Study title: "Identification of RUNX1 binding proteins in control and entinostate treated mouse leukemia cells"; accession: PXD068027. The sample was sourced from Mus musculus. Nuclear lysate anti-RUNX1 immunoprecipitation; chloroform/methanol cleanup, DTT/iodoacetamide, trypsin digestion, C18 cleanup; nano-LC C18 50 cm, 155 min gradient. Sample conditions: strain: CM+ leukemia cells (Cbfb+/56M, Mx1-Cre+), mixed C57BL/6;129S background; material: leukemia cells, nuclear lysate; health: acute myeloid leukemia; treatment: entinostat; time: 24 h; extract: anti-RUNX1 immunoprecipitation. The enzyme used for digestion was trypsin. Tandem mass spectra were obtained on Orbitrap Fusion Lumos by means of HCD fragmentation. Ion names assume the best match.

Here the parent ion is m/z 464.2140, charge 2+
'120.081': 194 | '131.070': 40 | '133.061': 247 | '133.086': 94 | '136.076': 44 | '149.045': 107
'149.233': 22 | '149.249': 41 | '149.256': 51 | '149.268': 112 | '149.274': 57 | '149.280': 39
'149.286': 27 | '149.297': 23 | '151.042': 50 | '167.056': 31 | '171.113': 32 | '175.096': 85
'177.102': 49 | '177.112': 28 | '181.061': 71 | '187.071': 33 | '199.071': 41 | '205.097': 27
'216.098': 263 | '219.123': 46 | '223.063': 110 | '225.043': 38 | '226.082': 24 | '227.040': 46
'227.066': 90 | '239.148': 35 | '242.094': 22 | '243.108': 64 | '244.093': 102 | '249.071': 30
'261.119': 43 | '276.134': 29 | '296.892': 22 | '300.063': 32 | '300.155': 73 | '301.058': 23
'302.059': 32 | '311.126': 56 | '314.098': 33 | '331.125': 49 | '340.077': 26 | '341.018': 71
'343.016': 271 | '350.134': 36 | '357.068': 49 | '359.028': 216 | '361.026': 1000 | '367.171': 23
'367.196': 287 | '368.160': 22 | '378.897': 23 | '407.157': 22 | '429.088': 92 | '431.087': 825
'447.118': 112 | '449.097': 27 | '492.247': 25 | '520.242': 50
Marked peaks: [(133.061, "y1 +N"), (261.119, "y2 +Q"), (171.113, "b2 +LG"), (300.155, "b3 +E"), (520.242, "b5 +YG"), (243.108, "y2-H2O"), (244.093, "y2-NH3"), (492.247, "a5"), (120.081, "immonium F"), (136.076, "immonium Y")]
Top hit: LGEYGFQN [likely]
Precursor neutral mass: 926.413 Da